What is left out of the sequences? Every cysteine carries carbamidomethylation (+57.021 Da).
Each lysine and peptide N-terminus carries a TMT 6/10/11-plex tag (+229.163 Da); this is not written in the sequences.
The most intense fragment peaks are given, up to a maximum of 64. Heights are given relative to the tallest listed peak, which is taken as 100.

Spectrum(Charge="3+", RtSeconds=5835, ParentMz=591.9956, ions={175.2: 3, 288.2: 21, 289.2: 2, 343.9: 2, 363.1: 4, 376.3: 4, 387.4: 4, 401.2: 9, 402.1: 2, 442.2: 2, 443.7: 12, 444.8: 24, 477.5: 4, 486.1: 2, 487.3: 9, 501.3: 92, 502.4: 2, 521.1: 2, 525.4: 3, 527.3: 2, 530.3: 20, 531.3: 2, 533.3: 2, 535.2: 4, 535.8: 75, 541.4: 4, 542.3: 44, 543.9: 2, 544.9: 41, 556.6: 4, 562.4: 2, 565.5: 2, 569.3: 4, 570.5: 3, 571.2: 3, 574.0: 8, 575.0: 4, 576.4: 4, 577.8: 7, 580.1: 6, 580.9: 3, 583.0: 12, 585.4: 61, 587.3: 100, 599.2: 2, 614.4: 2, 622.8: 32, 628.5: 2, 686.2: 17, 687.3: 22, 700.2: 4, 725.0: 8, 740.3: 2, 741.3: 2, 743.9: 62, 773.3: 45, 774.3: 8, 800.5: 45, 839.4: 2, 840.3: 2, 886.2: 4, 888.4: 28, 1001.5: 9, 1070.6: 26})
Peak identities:
175.2,y1 +R
288.2,y2 +L
401.2,y3 +L
530.3,y4 +E
587.3,y5 +G
686.2,y6 +V
773.3,y7 +S
387.4,y7^2+
443.7,y8^2+ +I
525.4,y9^2+ +Y
888.4,b5
444.8,b5^2+
1001.5,b6 +I
501.3,b6^2+
544.9,b7^2+ +S
622.8,b9^2+ +VG
687.3,b10^2+ +E
743.9,b11^2+ +L
800.5,b12^2+ +L
1070.6,b7-H2O
535.8,b7-H2O^2+
585.4,b8-H2O^2+
402.1,y3 M+1
531.3,y4 M+1
774.3,y7 M+1
Ranked matches:
- YGFQYISVGELLR, very high
Mods: only the fixed ones
Calculated monoisotopic mass: 1772.9664 Da
Intensity explained: 81%
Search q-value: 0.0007
Species: Mus musculus
Stretches of unproven order: Y1-Q4

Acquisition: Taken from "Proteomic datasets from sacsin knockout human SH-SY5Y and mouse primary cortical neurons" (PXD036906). The material is from Mus musculus. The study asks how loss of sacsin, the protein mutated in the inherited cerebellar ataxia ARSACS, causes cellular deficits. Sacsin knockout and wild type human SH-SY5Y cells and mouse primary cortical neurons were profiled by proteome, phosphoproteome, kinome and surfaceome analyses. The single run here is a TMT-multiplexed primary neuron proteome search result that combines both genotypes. Digested with trypsin. Note that fragmentation was by CID. Expect fragment mass errors of up to 0.5 m/z.